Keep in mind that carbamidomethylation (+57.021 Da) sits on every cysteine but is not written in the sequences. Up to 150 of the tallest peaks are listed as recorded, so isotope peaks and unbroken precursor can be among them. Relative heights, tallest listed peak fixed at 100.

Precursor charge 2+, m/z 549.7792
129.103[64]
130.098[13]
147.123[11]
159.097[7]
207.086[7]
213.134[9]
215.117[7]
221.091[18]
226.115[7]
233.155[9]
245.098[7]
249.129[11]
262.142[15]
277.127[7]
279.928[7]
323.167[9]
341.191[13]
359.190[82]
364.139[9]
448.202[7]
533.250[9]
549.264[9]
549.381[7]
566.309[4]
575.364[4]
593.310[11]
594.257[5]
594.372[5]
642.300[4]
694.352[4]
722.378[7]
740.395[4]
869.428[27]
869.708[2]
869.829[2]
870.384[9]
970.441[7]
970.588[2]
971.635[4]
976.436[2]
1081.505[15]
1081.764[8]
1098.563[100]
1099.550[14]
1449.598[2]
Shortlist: {"KTFESFPDK": "99%"}
Modified residues: none; Calculated monoisotopic mass: 1097.5393 Da; Precursor mass error: +4.1 ppm; Bond coverage: 5 of 8; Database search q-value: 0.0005; Protein's organism: Ornithodoros moubata; Precursor neutral mass: 1097.544 Da; Order not fixed by the main ion series: F3-S5, D8-K9
Ion assignments: 129.10 -> y(1)-H2O, 262.14 -> y(2), 341.19 -> y(3)-H2O, 359.19 -> y(3), 593.31 -> b(5), 722.38 -> b(6)-H2O, 740.40 -> b(6), 869.43 -> y(7), 970.44 -> y(8), 1098.56 -> parent, 1099.55 -> parent+i

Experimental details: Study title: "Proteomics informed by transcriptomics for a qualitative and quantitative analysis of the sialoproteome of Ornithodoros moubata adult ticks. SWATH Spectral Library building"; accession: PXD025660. The sample under study is from Ornithodoros moubata. Sample details: material: saliva; time: adult, newly moulted, 4 months old; treatment: pilocarpine-stimulated salivation. Enzyme used for proteolysis: trypsin. The mass spectrometer was TripleTOF 6600.